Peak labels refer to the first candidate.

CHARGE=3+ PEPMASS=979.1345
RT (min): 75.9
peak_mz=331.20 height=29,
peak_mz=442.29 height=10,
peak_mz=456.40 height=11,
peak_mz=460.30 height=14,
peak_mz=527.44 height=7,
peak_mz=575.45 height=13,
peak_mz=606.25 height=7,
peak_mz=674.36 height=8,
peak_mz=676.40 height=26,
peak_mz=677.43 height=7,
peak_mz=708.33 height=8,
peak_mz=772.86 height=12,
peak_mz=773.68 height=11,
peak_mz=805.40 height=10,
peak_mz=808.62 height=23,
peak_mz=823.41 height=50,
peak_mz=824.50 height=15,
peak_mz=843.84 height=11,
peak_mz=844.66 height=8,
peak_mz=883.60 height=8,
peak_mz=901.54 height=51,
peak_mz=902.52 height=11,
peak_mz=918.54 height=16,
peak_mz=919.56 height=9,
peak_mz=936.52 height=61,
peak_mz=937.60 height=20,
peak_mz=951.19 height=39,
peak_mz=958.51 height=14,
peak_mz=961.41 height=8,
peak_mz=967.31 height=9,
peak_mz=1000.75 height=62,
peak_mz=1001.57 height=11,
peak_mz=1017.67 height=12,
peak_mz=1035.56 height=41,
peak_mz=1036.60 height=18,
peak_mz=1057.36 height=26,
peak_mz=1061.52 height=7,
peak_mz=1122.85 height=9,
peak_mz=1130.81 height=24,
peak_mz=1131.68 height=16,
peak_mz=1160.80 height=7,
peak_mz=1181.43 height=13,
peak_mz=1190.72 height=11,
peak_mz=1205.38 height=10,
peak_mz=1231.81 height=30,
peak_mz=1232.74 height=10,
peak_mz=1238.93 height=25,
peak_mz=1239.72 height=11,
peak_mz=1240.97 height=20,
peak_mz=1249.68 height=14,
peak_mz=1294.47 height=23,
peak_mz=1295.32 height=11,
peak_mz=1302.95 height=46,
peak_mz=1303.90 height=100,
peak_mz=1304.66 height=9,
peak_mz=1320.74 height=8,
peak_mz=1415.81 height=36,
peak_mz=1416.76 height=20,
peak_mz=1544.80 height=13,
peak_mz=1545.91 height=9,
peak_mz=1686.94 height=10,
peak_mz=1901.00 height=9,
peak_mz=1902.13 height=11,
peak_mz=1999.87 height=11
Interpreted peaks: b22++ (1000.75), y8 (936.52), b10 or b20++ (901.54), y7 (823.41), b27++ (1302.95), y9 (1035.56), b21++ (951.19), b16 (1415.81), y3 (331.20), y6 (676.40), b23++ (1057.36), b26++ (1238.93), b24++ (1130.81), b18++ or y15-H2O++ (808.62), b27-H2O++ (1294.47), y25++ (1240.97), y8 13C (937.60), b16 13C (1416.76), y9 13C (1036.60), y8-H2O (918.54), y7 13C (824.50), y4 (460.30), y11 (1249.68), b11 (958.51), y5 (575.45), b25++ (1181.43), b17 (1544.80), b17++ (772.86), y9-H2O or a12 (1017.67), b21 13C (1902.13), b5 (456.40), y24++ (1205.38), y4-H2O (442.29), b19 or y16-H2O (1686.94), y7-H2O (805.40), y23-H2O++ (1122.85), b21 (1901.00), b17 13C (1545.91), y8-H2O 13C (919.56), b7 (674.36), b16++ (708.33), y12 (1320.74), b10-H2O (883.60), b6 (527.44), y6 13C (677.43), b13 (1160.80)
Suggested sequence: ADVGIAM(ox)GGLGSDAAIEAADVVLM(ox)TDEPSK
Estimated confidence: confident, 99%
Competing matches: none in contention
Chemical formula: C122H203N31O48S2; Error: -0.7 ppm; Explained intensity: 76%; Residues whose order the peaks leave open: A1-I5, G8-G11, S12-D13, A14-I16, D20-V21, P28-K30

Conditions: Sampled organism(s): Clostridioides difficile 050-P50-2011. Recorded for this sample: material: cells (cytoplasmic proteome); genotype: wild type; treatment: low iron; dose: 0.2 µM iron; time: exponential growth phase; medium: Clostridium difficile minimal medium (CDMM). Proteins were digested with trypsin. Precursors were fragmented using CID; instrument: LTQ Orbitrap Elite. The fragment scans are low resolution (about ±0.5 m/z).